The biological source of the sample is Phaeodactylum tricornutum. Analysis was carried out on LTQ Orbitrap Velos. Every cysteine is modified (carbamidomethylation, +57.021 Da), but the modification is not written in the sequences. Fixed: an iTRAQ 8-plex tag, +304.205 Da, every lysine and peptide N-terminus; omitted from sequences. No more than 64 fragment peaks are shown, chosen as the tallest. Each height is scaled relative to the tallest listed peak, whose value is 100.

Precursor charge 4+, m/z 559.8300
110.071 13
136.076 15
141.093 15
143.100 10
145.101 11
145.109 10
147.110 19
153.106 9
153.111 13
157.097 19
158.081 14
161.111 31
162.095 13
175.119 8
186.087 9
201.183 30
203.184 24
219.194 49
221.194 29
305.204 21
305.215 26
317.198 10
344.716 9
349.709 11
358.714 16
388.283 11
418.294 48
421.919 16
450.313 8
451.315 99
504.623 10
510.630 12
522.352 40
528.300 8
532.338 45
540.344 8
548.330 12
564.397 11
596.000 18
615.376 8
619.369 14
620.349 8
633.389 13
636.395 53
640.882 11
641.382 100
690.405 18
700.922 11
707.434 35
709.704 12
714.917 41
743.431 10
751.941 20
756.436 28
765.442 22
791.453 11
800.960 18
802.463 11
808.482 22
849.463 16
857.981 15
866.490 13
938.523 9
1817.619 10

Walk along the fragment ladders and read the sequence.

Precursor: m/z 559.8300; charge: 4+; neutral mass: 2235.291 Da.

y series, C-terminal residue first, counted from water plus a proton (19.018):
y1 451.315: +432.297 = K(+304.21)
y2 522.352: +71.037 = A
y3 636.395: +114.043 = N
y4 707.434: +71.039 = A
y5 808.482: +101.048 = T
From the final y ion to the full peptide (MH+): 1427.82 = an open gap

b ions, from the N-terminus, starting at a proton (1.007):
b1 418.294: +417.287 = L/I with the terminal +304.21
b2 532.338: +114.044 = N
b3 633.389: +101.051 = T
b5 849.463: +216.074 = a gap that could be D + T, or E + S

From b 849.463, y 808.482 and the neutral mass: 579.36 = a gap that could be F + K(+304.21)

Partial sequence: LNT(216.074 Da)(579.36 Da)TANAK. Each L may be isoleucine.

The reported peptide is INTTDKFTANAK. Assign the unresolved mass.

TD weighs 216.075, for the gap of 216.074.
K[+304.2054]F weighs 579.369, for the gap of 579.36.
Total: 2235.299 Da calculated, 2235.291 Da from the precursor.

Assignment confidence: 0.99
Fragment annotation: 186.09 [int AN], 305.22 [intact tag], 418.29 [b1], 451.32 [y1], 522.35 [y2], 532.34 [b2], 548.33 [int DK], 615.38 [b3-H2O], 619.37 [y3-NH3], 633.39 [b3], 636.40 [y3], 641.38 [b6^2], 690.41 [y4-NH3], 707.43 [y4], 714.92 [b7^2], 743.43 [y8-NH3^2], 751.94 [y8^2], 756.44 [b8-H2O^2], 765.44 [b8^2], 791.45 [y5-NH3], 800.96 [b9^2], 802.46 [y9^2], 808.48 [y5], 849.46 [b5], 857.98 [b10^2], 938.52 [y6-NH3]